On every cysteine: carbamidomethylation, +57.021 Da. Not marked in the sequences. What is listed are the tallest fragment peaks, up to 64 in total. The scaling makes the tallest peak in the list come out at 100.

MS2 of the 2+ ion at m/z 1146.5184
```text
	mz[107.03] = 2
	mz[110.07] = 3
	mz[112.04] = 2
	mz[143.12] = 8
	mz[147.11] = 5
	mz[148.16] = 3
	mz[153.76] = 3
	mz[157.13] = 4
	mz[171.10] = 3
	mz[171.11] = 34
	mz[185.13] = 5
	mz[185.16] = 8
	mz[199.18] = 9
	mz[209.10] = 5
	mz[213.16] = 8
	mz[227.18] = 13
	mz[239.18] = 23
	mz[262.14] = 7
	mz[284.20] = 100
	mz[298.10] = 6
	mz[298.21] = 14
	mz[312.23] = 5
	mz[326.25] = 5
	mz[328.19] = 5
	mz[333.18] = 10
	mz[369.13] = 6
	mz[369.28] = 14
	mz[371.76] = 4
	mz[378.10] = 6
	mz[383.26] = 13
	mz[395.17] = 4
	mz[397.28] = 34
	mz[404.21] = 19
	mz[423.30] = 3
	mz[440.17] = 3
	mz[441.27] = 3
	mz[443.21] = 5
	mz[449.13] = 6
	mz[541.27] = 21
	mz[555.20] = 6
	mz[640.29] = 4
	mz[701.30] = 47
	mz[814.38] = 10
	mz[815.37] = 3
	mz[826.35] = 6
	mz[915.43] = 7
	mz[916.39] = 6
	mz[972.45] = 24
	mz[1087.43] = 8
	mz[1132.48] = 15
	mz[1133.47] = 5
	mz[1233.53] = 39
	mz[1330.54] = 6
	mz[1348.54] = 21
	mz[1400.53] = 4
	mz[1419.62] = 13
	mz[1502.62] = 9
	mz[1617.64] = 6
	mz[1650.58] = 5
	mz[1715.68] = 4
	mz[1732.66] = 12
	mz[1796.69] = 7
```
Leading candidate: VAILVDDM(ox)ADTCGTICHAADK
Conf.: 0.99
Other candidates: none found
Formula: C93H154N26O35S3; Intensity explained: 79%; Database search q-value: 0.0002
What each peak is: 110.07 = imm. H, 143.12 = a2, 147.11 = y1, 157.13 = int AI-CO, 171.11 = b2, 185.13 = int AI, 185.16 = int LV-CO, 199.18 = int IL-CO, 209.10 = int HA, 213.16 = int LV, 227.18 = int IL, 262.14 = y2, 284.20 = b3, 298.10 = int CH, 298.21 = int AIL, 328.19 = int LVD, 333.18 = y3, 369.13 = int CHA, 369.28 = a4, 378.10 = int DDM(ox), 395.17 = int HAAD, 397.28 = b4, 404.21 = y4, 440.17 = int CHAA, 441.27 = int ILVD, 443.21 = int LVDD, 449.13 = int DDM(ox)A, 541.27 = y5, 701.30 = y6, 814.38 = y7, 915.43 = y8, 972.45 = y9, 1132.48 = y10, 1233.53 = y11, 1330.54 = y12-H2O, 1348.54 = y12, 1502.62 = y14-CH4SO, 1796.69 = y16

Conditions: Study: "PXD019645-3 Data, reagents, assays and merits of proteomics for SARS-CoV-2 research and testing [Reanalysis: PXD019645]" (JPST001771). Conditions of this sample: material: cells. Enzyme used for proteolysis: trypsin. Mass spectrometer: Orbitrap Fusion Lumos.